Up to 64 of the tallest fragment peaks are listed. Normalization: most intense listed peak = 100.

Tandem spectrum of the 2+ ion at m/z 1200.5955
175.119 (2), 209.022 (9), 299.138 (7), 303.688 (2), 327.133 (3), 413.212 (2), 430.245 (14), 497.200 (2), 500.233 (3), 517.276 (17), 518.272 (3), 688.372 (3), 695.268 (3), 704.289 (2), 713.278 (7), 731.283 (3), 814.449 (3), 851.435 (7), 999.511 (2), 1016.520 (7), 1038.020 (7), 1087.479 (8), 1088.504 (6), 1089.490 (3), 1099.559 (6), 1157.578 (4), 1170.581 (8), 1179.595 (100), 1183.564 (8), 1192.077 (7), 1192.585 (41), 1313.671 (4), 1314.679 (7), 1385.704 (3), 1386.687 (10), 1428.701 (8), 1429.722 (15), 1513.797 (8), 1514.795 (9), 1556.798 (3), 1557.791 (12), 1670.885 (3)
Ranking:
* YYSTSEIKDLTTFYK(+43.01)SPTGR | high, 90%
Modifications: carbamylation on K15
Monoisotopic mass: 2399.1645 Da
Precursor error: +5.0 ppm
Explained intensity: 29%
Bond coverage: 11 of 19
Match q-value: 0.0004
Residues whose order the peaks leave open: S3-E6, L10-T11, T12-F13, P17-G19
Peaks accounted for:
* 175.119 = y1+
* 430.245 = y4+
* 517.276 = y5+
* 688.372 = y6+
* 851.435 = y7+
* 1099.559 = y9+
* 1313.671 = y11+
* 1428.701 = y12+
* 1556.798 = y13+
* 327.133 = b2+
* 731.283 = b6+
* 1087.479 = b9+
* 413.212 = y4-NH3+
* 497.200 = b4-H2O+
* 713.278 = b6-H2O+
* 1183.564 = b10-NH3+
* 299.138 = a2+
* 1192.077 = precursor-NH3++

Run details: The sample was taken from Burkholderia sp. H5.7(2011). Experimental condition: strain: SRS-46; genome: SAMN08567954; material: cells; treatment: uranyl nitrate; dose: 1000 µM uranium; time: 1 day; medium: 4 M medium with 0.04% yeast extract. The protein sample was treated with trypsin for digestion. These spectra were measured on Q Exactive.